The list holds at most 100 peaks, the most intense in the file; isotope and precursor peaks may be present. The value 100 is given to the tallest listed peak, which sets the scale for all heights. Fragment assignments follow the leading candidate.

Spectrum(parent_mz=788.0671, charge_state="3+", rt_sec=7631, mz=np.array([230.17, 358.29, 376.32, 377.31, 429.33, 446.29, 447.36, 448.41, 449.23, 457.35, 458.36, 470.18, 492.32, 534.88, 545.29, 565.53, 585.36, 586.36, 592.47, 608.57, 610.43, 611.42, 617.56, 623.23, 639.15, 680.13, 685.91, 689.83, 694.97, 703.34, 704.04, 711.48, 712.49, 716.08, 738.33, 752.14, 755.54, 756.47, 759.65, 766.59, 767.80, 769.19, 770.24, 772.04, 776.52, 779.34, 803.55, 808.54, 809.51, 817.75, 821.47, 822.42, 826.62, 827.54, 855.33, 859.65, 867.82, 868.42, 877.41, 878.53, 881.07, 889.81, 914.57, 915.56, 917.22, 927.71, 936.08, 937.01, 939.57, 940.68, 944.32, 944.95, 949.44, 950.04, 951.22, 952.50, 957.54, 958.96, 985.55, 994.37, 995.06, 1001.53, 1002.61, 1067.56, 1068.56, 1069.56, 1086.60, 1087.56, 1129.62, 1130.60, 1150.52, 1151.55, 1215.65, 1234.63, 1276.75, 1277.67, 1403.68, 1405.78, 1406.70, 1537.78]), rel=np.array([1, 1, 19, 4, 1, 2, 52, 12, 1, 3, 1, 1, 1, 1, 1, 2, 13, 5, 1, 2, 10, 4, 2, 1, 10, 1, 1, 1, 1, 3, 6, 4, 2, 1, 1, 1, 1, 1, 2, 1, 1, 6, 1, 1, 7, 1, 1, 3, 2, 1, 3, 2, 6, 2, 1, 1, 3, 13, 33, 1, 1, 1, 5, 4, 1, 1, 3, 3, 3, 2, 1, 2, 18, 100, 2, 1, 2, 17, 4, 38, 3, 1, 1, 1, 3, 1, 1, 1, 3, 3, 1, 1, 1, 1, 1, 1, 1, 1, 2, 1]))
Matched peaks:
- y1, 376.32
- y2, 447.36
- y3, 610.43
- y4, 711.48
- y6, 957.54
- b2, 457.35
- b3, 585.36
- b6, 914.57
- b8, 1129.62
- b9^2, 639.15
- b10^2, 703.34
- b11^2, 769.19
- b13^2, 877.41
- b15^2, 994.37
- y5-H2O, 808.54
- y6-H2O, 939.57
- y7-H2O, 1068.56
- b14-H2O^2, 949.44
- y1 M+1, 377.31
- y2 M+1, 448.41
- b2 M+1, 458.36
- b3 M+1, 586.36
- y3 M+1, 611.42
- y6-H2O M+1, 940.68
- y7-H2O M+1, 1069.56
- b8 M+1, 1130.60
Leading candidate: [TMT6plex]-QVQPTMSQFEMDTYAK[TMT6plex]
P(correct): 0.99
Not ruled out: none in contention
Modified residues: a TMT 6/10/11-plex tag on the N-terminus and a TMT 6/10/11-plex tag on K16 | Elemental formula: C98[13C]8H166N22[15N]2O32S2 | Calculated mass: 2361.1750 Da | Error: +1.9 ppm | Share of listed intensity explained: 51% | Bond coverage: 11 of 15 | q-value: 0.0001 | Protein match: Neurobeachin-like protein 2 (NBEAL2, Q6ZNJ1) | Residues: 1717-1732 | Neutral mass: 2361.179 Da | Stretches of unproven order: Q1-V2, P4-M6, S7-Q8

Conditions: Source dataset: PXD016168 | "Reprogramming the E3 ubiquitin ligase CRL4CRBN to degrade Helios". The material is from Homo sapiens. Protease for the digest: trypsin. The instrument was Orbitrap Fusion Lumos, and the fragmentation method was CID. Fragments were measured at unit resolution, so match them within 0.5 m/z.